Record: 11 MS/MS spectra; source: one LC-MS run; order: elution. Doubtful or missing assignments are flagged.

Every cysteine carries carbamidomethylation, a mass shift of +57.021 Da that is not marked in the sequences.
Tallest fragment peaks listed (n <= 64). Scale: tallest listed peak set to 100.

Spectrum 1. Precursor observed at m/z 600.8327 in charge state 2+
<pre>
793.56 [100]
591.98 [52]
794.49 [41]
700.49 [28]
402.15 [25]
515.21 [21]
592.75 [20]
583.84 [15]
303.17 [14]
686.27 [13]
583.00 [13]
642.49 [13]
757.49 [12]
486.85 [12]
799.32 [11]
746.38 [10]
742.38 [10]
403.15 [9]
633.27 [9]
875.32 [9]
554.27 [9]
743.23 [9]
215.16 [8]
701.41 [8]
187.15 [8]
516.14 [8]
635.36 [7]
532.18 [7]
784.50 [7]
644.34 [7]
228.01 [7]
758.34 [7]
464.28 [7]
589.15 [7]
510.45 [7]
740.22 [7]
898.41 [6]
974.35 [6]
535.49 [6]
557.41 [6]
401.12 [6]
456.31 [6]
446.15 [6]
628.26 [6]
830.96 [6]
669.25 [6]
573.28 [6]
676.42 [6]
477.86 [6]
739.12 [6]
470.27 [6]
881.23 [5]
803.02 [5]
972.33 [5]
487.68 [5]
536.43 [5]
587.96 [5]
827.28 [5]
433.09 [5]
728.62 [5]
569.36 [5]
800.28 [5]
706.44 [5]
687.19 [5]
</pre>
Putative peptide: LDTENLLVQR
Estimated confidence: 0.99
Could also be: none in contention
Chemical formula: C51H89N15O18
Intensity explained: 29%
Stretches of unproven order: L1-D2, T3-E4, Q9-R10
Explained peaks: 303.17 y2; 402.15 y3; 403.15 y3 isotope; 486.85 y8++; 515.21 y4; 516.14 y4 isotope; 573.28 b5; 591.98 precursor-H2O++; 628.26 y5; 669.25 b6-NH3; 686.27 b6; 687.19 b6 isotope; 742.38 y6; 799.32 b7; 800.28 b7 isotope; 898.41 b8

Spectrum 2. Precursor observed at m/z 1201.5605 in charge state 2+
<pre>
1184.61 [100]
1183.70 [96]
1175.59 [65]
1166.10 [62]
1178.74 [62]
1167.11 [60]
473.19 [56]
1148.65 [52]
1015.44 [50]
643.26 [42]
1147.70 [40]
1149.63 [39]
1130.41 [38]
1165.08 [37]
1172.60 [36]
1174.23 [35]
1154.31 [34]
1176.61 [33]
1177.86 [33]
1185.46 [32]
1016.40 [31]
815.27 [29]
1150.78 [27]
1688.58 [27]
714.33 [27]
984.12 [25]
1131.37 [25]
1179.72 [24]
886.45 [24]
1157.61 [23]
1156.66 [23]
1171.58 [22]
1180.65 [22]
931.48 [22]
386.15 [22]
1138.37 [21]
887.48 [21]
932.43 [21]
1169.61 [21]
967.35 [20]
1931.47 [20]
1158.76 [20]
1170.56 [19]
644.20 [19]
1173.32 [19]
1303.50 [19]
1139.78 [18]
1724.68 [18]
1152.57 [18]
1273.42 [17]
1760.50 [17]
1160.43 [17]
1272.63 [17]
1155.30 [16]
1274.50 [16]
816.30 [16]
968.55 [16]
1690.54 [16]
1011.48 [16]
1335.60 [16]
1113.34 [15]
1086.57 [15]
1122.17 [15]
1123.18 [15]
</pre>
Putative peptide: TENIGYSSDYGSLEATAGLSPGGR
Estimated confidence: 0.99
Could also be: none in contention
Chemical formula: C101H156N28O40
Intensity explained: 27%
Stretches of unproven order: T1-E2, N3-Y6, S7-D9, G11-L13, G18-L19, P21-R24
Explained peaks: 386.15 y4; 473.19 y5; 643.26 y7; 644.20 y7 isotope; 714.33 y8; 815.27 y9; 816.30 y9 isotope; 886.45 y10; 967.35 b9; 968.55 b9 isotope; 1015.44 y11; 1016.40 y11 isotope; 1086.57 y22++; 1113.34 b10-NH3; 1130.41 b10; 1131.37 b10 isotope; 1272.63 y14; 1688.58 b16; 1724.68 y18

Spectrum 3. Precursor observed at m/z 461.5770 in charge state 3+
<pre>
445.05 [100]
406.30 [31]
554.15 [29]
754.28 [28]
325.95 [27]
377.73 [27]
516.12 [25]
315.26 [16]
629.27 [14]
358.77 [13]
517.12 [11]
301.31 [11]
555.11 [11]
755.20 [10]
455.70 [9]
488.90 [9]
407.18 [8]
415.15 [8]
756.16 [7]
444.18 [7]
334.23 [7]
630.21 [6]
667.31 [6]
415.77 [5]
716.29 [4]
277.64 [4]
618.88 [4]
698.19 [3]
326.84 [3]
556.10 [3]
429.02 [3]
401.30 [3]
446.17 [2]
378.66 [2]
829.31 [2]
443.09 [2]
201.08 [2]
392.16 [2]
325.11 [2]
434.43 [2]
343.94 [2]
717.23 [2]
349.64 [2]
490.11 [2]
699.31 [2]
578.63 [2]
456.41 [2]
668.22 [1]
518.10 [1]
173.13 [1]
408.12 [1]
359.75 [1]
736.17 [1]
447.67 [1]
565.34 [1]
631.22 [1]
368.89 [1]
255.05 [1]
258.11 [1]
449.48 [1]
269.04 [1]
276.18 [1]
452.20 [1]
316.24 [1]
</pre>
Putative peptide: RPDFISIFMEK
Estimated confidence: 0.99
Could also be: none in contention
Chemical formula: C64H99N15O17S
Intensity explained: 56%
Stretches of unproven order: R1-F4, M9-E10
Explained peaks: 277.64 y4++; 315.26 b5++; 325.11 y5-H2O++; 334.23 y5++; 358.77 b6++; 377.73 y6++; 406.30 b7-H2O++; 415.15 b7++; 455.70 precursor-H2O+++; 488.90 b8++; 516.12 b4; 517.12 b4 isotope; 554.15 y4; 555.11 y4 isotope; 618.88 b10++; 629.27 b5; 630.21 b5 isotope; 667.31 y5; 668.22 y5 isotope; 716.29 b6; 717.23 b6 isotope; 754.28 y6; 755.20 y6 isotope; 829.31 b7

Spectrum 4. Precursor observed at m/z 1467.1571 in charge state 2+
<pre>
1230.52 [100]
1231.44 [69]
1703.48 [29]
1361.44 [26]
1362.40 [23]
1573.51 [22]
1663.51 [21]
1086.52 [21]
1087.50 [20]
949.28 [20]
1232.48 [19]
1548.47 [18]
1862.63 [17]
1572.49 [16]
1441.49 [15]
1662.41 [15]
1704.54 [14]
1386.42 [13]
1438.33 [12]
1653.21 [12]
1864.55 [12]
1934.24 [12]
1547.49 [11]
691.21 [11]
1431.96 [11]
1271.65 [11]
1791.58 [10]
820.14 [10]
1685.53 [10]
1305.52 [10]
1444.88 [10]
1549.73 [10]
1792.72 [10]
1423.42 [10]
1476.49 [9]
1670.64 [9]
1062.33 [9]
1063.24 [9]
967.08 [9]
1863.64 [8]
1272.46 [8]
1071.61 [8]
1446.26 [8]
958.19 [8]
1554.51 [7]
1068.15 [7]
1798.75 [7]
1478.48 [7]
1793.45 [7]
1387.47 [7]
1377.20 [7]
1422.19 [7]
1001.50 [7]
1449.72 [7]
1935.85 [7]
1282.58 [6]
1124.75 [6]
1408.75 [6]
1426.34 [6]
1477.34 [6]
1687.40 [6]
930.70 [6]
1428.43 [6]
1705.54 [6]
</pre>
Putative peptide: LGLSIEEEEAAEDADMPALEEAGAEESK
Estimated confidence: 0.90
Could also be: none in contention
Chemical formula: C121H193N29O53S
Intensity explained: 52%
Stretches of unproven order: L1-A10, P17-A18, A22-K28
Explained peaks: 691.21 y7; 820.14 y8; 949.28 y9; 1062.33 y10; 1230.52 y12; 1231.44 y12 isotope; 1361.44 y13; 1362.40 y13 isotope; 1386.42 b13; 1387.47 b13 isotope; 1476.49 y14; 1477.34 y14 isotope; 1547.49 y15; 1554.51 b15-H2O; 1572.49 b15; 1662.41 y16; 1685.53 b16-H2O; 1703.48 b16; 1704.54 b16 isotope; 1791.58 y17; 1792.72 y17 isotope; 1862.63 y18; 1863.64 y18 isotope

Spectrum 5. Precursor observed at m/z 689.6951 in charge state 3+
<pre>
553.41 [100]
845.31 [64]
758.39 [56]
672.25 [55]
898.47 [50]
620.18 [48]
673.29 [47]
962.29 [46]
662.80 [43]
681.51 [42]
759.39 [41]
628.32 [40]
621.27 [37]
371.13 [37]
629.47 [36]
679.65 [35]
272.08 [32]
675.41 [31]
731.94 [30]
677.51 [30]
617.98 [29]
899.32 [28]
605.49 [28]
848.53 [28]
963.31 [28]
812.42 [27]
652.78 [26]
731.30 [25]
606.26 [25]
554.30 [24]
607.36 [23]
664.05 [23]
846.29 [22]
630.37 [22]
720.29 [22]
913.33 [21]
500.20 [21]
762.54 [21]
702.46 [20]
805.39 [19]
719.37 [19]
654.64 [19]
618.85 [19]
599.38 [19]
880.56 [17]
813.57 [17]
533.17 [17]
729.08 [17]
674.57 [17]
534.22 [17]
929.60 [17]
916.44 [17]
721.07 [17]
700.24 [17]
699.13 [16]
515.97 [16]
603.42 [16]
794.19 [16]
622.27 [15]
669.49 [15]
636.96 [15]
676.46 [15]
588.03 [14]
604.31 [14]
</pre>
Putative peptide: SNWAFLNEPPVIAQEVPR
Estimated confidence: 0.99
Could also be: none in contention
Chemical formula: C95H143N25O27
Intensity explained: 30%
Stretches of unproven order: S1-F5, P9-V11, P17-R18
Explained peaks: 272.08 y2; 371.13 y3; 500.20 y4; 553.41 y10++; 617.98 y11++; 628.32 y5 or b11++; 699.13 y6; 719.37 b6; 720.29 b13++; 731.30 y13++; 805.39 y14++ or a7; 812.42 y7; 813.57 y7 isotope; 898.47 b16++; 962.29 b8; 963.31 b8 isotope

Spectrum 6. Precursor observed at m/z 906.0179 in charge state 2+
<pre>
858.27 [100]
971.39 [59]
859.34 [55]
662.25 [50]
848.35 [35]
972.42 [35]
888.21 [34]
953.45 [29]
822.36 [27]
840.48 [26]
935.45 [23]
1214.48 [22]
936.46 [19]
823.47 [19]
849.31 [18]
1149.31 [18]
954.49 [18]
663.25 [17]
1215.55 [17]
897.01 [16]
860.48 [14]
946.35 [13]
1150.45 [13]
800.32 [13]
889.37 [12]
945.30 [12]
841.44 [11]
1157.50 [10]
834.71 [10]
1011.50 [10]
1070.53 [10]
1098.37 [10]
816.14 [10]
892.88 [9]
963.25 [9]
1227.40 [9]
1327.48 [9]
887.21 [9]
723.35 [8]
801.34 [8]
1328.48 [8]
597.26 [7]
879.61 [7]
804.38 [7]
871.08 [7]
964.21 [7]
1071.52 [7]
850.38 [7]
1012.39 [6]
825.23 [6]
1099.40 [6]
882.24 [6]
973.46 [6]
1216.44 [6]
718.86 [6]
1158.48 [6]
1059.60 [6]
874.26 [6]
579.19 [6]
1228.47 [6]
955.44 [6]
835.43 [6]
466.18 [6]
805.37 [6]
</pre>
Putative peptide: VIGTLLGSVLPDGTVDVR
Estimated confidence: 0.90
Could also be: none in contention
Chemical formula: C80H139N21O26
Intensity explained: 51%
Stretches of unproven order: V1-L5, P11-R18
Explained peaks: 466.18 b5-H2O; 597.26 b6; 723.35 b8-H2O; 822.36 b9-H2O; 840.48 b9; 841.44 b9 isotope; 858.27 y8; 859.34 y8 isotope; 897.01 precursor-H2O++; 935.45 b10-H2O; 953.45 b10; 954.49 b10 isotope; 971.39 y9; 972.42 y9 isotope; 1070.53 y10; 1071.52 y10 isotope; 1157.50 y11; 1158.48 y11 isotope; 1214.48 y12; 1215.55 y12 isotope; 1327.48 y13; 1328.48 y13 isotope

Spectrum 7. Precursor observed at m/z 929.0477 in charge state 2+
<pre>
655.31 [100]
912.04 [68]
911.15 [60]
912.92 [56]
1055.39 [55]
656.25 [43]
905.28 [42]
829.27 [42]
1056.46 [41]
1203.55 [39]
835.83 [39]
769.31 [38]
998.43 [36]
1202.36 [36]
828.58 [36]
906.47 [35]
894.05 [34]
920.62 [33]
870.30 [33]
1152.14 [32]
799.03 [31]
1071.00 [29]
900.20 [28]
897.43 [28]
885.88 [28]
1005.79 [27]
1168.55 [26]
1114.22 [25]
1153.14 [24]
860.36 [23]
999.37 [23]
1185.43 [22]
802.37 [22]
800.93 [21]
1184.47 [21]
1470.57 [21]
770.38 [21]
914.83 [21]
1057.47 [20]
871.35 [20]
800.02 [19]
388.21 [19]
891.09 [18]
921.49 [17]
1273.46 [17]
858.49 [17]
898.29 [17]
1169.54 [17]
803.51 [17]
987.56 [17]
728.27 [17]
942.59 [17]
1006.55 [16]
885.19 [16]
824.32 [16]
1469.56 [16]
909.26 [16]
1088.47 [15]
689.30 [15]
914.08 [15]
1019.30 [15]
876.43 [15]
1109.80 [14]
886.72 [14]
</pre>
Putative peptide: VLLLSYIGGATNPGILQK
Estimated confidence: 0.90
Could also be: none in contention
Chemical formula: C86H145N21O24
Intensity explained: 34%
Stretches of unproven order: V1-Y6, G9-A10, P13-I15, L16-K18
Explained peaks: 388.21 y3; 655.31 y6; 656.25 y6 isotope; 689.30 b6; 769.31 y7; 770.38 y7 isotope; 802.37 b7; 870.30 y8; 871.35 y8 isotope; 987.56 b10; 998.43 y10; 999.37 y10 isotope; 1055.39 y11; 1056.46 y11 isotope; 1088.47 b11; 1168.55 y12; 1169.54 y12 isotope; 1184.47 b12-H2O; 1185.43 b12-NH3; 1469.56 b15

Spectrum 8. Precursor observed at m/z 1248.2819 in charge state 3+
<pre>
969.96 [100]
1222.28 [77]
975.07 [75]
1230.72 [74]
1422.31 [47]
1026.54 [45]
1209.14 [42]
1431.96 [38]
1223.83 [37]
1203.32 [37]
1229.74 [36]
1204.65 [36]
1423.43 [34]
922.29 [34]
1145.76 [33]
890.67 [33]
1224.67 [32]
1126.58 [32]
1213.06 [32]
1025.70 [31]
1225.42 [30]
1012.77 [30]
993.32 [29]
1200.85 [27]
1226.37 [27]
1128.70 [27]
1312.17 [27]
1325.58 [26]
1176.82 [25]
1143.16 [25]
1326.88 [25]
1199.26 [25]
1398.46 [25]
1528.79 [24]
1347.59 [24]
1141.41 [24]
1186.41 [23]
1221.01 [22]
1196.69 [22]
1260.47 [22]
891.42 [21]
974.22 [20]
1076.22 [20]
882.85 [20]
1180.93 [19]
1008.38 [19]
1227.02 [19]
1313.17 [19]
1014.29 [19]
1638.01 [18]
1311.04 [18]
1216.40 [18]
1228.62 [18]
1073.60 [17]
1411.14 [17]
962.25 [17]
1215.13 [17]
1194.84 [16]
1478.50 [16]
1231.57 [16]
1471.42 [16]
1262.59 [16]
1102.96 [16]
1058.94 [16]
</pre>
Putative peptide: VEEISQTIDSENFTVQNSVQFSGPLATTSLSTNAK
Estimated confidence: 0.90
Could also be: none in contention
Chemical formula: C160H256N42O61
Intensity explained: 15%
Stretches of unproven order: V1-T7, D9-V15, N17-F21, P24-L25, T27-K35
Explained peaks: 922.29 y9; 962.25 y19++; 993.32 y10; 1025.70 y20++; 1203.32 y12; 1260.47 y13; 1347.59 y14; 1411.14 b26++; 1422.31 y27++; 1478.50 y28++

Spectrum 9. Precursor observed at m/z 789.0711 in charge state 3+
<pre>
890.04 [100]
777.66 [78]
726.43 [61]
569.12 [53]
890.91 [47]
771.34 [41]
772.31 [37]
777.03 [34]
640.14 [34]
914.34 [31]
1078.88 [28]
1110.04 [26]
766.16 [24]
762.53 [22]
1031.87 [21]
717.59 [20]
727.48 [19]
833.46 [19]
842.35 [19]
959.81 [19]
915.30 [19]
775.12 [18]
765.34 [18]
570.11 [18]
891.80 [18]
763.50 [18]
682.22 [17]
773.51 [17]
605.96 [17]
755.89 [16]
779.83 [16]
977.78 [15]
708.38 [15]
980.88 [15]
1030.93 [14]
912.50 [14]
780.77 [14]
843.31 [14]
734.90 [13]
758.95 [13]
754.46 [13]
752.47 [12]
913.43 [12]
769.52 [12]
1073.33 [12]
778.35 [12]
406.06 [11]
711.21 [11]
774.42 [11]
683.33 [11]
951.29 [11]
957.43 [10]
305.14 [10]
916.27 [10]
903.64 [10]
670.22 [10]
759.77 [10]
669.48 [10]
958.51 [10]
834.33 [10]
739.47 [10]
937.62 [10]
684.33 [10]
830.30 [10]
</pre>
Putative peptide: QPQSTPLTVEEQIMTIYTGTK
Estimated confidence: 0.90
Could also be: none in contention
Chemical formula: C103H169N25O36S
Intensity explained: 32%
Stretches of unproven order: Q1-T5, P6-L7, T8-E11, Q12-I13, M14-T15, G19-K21
Explained peaks: 305.14 y3; 406.06 y4; 569.12 y5; 570.11 y5 isotope; 605.96 b11++; 682.22 y6; 726.43 b13++; 752.47 b7; 842.35 b15++; 890.04 b16-H2O++; 912.50 y16++; 914.34 y8; 915.30 y8 isotope; 1030.93 b18++; 1110.04 b20++ or y20-H2O++

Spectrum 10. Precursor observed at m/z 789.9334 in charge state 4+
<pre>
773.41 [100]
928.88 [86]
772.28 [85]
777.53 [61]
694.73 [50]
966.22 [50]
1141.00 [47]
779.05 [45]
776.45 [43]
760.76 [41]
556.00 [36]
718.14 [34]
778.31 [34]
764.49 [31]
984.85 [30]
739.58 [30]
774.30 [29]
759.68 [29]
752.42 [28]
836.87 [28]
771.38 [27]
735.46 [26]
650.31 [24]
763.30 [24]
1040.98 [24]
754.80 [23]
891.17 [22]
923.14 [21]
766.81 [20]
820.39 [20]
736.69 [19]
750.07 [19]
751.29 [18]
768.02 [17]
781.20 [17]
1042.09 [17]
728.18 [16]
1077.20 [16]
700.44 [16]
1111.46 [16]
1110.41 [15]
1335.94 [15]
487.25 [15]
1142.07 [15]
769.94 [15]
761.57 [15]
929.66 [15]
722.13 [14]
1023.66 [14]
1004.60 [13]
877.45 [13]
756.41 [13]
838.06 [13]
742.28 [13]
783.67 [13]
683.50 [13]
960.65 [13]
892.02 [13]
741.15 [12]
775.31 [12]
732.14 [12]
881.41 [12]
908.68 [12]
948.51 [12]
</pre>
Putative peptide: KKFETLSYLPELSETSLLAEVQYLLNK
Estimated confidence: 0.90
Could also be: none in contention
Chemical formula: C146H234N32O45
Intensity explained: 20%
Stretches of unproven order: K1-A19, V21-Q22, N26-K27
Explained peaks: 487.25 y4; 556.00 b9++ or b14+++; 650.31 y5; 718.14 b19+++; 877.45 y7; 928.88 b24+++; 966.22 b25+++; 1141.00 b20++; 1335.94 b23++

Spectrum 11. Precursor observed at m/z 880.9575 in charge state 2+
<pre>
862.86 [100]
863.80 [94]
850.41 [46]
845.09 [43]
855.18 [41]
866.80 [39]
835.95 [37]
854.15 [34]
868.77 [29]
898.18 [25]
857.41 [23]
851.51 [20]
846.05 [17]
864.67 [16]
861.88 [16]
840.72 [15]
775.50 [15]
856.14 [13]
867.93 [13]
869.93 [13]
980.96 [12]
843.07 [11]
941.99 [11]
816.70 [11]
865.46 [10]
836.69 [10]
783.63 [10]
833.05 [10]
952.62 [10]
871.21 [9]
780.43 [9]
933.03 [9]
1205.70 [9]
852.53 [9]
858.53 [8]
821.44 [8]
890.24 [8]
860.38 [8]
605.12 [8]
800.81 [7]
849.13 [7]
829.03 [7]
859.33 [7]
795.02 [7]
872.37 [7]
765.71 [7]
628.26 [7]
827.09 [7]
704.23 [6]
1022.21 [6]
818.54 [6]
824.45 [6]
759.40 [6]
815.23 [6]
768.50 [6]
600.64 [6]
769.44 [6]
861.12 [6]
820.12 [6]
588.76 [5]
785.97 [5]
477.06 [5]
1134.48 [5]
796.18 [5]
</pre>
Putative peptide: LLWDVIMDAVQWSGK
Estimated confidence: 0.45
Could also be: LLWDVLMDAVQWSGK 0.45
Explained peaks (top candidate): 477.06 y4; 605.12 y5; 704.23 y6; 775.50 y7; 824.45 y14++; 890.24 y8; 1134.48 y10

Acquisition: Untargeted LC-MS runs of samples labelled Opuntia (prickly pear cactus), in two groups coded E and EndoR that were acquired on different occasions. The sample was digested using trypsin. For these spectra the fragmentation method was CID. Fragment tolerance: 0.5 m/z.